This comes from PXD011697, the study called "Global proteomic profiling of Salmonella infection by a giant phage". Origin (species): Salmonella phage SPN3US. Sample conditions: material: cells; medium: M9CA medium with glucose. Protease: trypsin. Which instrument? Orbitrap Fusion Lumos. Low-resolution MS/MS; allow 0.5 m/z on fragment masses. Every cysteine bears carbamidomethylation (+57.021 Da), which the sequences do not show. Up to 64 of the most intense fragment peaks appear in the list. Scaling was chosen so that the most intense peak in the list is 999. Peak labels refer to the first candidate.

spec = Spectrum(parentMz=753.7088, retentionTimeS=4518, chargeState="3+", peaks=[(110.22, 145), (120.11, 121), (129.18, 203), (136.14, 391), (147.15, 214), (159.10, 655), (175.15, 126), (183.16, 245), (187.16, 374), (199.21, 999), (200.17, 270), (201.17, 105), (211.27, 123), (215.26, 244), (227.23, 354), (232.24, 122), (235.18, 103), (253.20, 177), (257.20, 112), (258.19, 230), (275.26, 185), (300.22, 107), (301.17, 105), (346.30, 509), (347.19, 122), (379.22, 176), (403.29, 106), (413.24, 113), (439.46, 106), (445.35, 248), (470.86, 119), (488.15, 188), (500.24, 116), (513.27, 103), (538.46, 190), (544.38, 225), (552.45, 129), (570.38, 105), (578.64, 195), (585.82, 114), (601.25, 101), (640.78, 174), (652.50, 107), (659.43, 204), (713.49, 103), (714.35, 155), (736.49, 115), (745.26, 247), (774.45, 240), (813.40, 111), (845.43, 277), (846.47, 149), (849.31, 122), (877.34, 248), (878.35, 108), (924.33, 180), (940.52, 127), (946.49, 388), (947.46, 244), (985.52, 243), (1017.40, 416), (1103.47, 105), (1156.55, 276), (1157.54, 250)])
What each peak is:
* 147.15 = y1
* 275.26 = y2
* 346.30 = y3
* 445.35 = y4
* 544.38 = y5
* 659.43 = y6
* 774.45 = y7
* 845.43 = y8
* 946.49 = y9
* 1156.55 = y11
* 1017.40 = y17^2
* 227.23 = b2
* 413.24 = b3
* 940.52 = b7
* 470.86 = b7^2
* 1103.47 = b8
* 552.45 = b8^2
* 129.18 = y1-H2O
* 257.20 = y2-H2O
* 258.19 = y2-NH3
* 199.21 = a2
* 110.22 = imm H
* 136.14 = imm Y
* 159.10 = imm W
* 846.47 = y8+i
* 947.46 = y9+i
* 1157.54 = y11+i
Top candidate: LLWM(ox)QDHYPLTADDVVAQK
P(correct): 99%
Alternative assignments: -
Molecular formula: C102H155N25O31S
Intensity explained: 57%
Bond coverage: 13 of 18
Observed mass: 2258.105 Da